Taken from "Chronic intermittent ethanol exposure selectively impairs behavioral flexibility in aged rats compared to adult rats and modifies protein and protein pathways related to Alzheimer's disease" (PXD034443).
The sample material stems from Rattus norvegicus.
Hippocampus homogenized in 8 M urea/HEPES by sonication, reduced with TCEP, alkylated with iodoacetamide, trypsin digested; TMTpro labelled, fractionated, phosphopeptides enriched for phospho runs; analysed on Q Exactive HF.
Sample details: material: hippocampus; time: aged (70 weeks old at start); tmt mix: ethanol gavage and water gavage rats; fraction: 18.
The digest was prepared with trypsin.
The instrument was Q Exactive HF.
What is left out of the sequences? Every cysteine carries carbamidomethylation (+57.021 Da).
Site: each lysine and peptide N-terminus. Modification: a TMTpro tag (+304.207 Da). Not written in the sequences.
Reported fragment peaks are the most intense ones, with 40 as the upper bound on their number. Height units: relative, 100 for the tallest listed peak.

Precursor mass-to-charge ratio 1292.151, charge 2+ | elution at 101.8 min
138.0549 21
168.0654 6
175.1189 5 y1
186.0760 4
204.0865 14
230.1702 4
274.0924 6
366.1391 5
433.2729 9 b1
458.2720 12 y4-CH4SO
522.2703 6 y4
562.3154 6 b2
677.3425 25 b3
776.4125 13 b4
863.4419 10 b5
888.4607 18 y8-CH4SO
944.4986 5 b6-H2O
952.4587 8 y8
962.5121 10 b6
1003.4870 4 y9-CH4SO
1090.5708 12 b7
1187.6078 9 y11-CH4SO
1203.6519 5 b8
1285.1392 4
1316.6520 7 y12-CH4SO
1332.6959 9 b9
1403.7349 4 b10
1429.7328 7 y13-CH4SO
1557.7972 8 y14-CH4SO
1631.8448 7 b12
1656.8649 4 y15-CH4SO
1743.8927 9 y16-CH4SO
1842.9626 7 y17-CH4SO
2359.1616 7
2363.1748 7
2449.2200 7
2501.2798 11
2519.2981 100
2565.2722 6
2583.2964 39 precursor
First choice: QEDVSVQLEALDIMADM(ox)LSR [high]
Molecular formula: C102[13C]7H184N26[15N]2O39S2; Calculated mass: 2582.2892 Da; Bond coverage: 13 of 19; From protein: Cullin-associated NEDD8-dissociated protein 1 (Cand1, P97536); Protein positions: 145-164; Precursor neutral mass: 2582.287 Da